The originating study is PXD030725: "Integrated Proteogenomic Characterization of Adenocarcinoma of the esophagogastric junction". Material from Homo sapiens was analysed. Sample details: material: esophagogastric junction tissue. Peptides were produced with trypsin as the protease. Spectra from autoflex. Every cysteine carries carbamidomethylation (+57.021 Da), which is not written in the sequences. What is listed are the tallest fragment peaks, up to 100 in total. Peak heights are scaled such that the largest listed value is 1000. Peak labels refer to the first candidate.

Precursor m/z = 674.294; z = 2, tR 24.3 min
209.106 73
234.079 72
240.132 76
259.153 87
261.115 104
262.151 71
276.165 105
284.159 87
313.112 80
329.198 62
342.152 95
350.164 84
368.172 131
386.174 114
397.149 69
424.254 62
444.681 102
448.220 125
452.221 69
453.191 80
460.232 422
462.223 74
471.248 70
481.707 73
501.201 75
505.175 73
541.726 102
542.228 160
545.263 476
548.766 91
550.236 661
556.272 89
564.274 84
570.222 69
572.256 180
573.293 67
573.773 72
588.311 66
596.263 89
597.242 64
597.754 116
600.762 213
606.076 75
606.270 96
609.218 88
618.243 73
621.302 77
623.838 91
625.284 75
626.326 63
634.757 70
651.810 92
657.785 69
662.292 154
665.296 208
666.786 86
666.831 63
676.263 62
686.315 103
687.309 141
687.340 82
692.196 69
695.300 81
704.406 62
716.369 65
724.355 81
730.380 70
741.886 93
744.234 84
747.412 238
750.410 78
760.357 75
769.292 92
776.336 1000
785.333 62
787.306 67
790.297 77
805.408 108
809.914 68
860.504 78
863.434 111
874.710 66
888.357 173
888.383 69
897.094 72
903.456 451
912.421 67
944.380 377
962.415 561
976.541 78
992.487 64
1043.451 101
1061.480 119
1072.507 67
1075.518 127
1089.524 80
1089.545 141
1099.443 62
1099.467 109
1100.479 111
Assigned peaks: y3 = 329.198 | b3-18 = 368.172 | b7(2+) = 444.681 | y4 = 460.232 | y8(2+) = 481.707 | b8-18(2+) = 501.201 | y9-17(2+) = 541.726 | y9(2+) = 550.236 | b4 = 572.256 | y10(2+) = 600.762 | y6 = 662.292 | prec-18(2+) = 665.296 | b5 = 686.315 | y7 = 776.336 | b7 = 888.357 | y8 = 962.415 | b9-17 = 1099.443 | y9 = 1099.467 | y9 13C = 1100.479
Shortlist:
1. FTHWNSDMPGR [high]
Chemical formula: C59H82N18O17S
Calculated mass: 1346.5826 Da
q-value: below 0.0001
Protein: Macrophage mannose receptor 1 (MRC1, P22897)
Observed mass: 1346.573 Da
Stretches of unproven order: S6-D7, P9-R11